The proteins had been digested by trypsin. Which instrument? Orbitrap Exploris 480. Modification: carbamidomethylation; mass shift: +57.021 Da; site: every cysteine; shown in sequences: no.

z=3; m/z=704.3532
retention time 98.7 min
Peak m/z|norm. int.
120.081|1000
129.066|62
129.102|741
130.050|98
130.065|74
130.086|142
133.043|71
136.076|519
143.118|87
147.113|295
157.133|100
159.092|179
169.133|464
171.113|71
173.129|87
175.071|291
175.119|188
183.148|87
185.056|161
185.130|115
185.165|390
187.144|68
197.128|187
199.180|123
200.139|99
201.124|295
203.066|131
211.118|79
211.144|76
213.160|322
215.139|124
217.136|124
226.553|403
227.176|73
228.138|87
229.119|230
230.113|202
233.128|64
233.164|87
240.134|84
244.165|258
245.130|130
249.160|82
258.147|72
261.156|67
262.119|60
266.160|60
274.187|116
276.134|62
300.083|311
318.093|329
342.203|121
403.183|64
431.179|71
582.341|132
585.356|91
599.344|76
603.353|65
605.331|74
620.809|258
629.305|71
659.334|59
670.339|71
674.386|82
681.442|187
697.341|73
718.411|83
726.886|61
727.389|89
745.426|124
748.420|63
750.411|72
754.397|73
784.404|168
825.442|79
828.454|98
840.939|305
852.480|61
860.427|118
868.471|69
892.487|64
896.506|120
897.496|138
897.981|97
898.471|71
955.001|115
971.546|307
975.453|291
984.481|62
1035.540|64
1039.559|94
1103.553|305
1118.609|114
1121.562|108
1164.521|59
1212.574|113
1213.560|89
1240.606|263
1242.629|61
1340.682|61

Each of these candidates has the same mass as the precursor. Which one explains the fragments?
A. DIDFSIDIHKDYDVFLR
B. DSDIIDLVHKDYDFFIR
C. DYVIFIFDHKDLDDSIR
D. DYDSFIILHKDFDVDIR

Option B.

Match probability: 0.99
Peak labels:
- 120.081: immonium F
- 136.076: immonium Y
- 175.071: a_2
- 175.119: y_1
- 185.056: b_2-H2O
- 203.066: b_2
- 300.083: b_3-H2O
- 318.093: b_3
- 342.203: internal DII
- 403.183: a_4
- 431.179: b_4
- 582.341: y_4
- 620.809: y_9^2
- 670.339: y_10^2
- 726.886: y_11^2
- 727.389: y_11^2 iso1
- 784.404: y_12^2
- 840.939: y_13^2
- 860.427: y_6
- 897.496: y_14^2
- 955.001: y_15^2
- 975.453: y_7
- 1103.553: y_8
- 1240.606: y_9